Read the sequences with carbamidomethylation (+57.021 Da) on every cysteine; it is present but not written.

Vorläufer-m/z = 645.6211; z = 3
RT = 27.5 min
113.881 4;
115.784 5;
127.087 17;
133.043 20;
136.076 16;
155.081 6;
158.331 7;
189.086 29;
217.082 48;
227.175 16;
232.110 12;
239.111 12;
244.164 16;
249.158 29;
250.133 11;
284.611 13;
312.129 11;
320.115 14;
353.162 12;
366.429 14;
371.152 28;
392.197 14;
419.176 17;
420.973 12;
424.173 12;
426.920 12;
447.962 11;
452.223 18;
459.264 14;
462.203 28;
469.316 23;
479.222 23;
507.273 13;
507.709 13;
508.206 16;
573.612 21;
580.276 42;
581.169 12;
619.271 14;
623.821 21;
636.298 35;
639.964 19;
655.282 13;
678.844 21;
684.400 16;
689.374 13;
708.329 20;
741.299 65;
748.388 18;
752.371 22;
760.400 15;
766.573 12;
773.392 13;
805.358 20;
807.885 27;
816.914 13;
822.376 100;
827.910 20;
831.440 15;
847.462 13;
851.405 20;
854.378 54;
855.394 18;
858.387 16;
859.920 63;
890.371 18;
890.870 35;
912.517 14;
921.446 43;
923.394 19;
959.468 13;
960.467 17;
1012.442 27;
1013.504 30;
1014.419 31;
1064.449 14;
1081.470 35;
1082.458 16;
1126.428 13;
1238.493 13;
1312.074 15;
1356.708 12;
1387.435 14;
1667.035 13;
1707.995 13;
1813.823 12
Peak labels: 133.043 C(cam) immonium | 239.111 b2+ | 353.162 b3+ | 371.152 b6++ | 392.197 y4+ | 419.176 b7-NH3++ | 452.223 b4+ | 462.203 y5-NH3+ | 479.222 y5+ | 507.709 b8++ | 508.206 b8++ isotope | 580.276 y6+ | 708.329 y7+ | 741.299 b6+ | 805.358 y8-NH3+ | 822.376 y8+ | 854.378 b7+ | 921.446 y9+ | 1014.419 b8+ | 1064.449 y10-NH3+ | 1081.470 y10+
Proposed peptide: THNVCELCVNQTSGGMK (0.99)
Modified residues: only the fixed ones
Chemical formula: C76H127N25O28S3
Error: -1.5 ppm
Intensity explained: 36%
Stretches of unproven order: T1-H2, C5-E6, G14-K17

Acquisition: Conditions of this sample: run type: standard. Fragmentation mode: HCD. Material: synthetic peptides.